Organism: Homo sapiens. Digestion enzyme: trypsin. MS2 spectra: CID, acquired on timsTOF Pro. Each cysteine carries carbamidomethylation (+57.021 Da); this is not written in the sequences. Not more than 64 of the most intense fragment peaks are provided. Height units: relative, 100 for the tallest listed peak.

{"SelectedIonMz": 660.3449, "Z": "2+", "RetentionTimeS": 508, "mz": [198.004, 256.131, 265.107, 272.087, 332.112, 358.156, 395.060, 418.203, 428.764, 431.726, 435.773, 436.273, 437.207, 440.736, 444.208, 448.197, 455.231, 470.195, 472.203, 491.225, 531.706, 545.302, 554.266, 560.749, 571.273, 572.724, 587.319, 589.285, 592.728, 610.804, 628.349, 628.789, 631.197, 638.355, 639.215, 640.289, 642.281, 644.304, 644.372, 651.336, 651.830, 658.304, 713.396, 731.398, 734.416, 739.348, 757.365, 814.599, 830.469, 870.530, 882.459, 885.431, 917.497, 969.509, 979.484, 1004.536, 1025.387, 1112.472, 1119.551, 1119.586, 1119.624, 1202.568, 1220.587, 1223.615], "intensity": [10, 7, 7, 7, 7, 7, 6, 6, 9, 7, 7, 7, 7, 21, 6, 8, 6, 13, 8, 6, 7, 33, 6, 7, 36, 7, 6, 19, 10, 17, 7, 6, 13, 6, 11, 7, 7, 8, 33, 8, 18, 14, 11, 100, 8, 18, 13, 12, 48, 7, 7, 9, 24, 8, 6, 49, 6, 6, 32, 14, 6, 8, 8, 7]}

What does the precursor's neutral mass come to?
Subtract 1.00728 from the m/z and multiply the result by 2: 1318.675 Da.

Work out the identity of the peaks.
- y4+, 545.302
- y5+, 644.372
- y6+, 731.398
- y7+, 830.469
- y8+, 917.497
- y9+, 1004.536
- y10+, 1119.551
- y11++, 610.804
- b6+, 589.285
- y6-H2O+, 713.396
- b5-H2O+, 472.203
- b6-H2O+, 571.273
- b7-H2O+, 658.304
- b8-H2O+, 757.365
- b9-H2O+, 885.431
- precursor-H2O++, 651.336
- precursor-NH3++, 651.830

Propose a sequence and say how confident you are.
VTDSSVSVQLRE - very high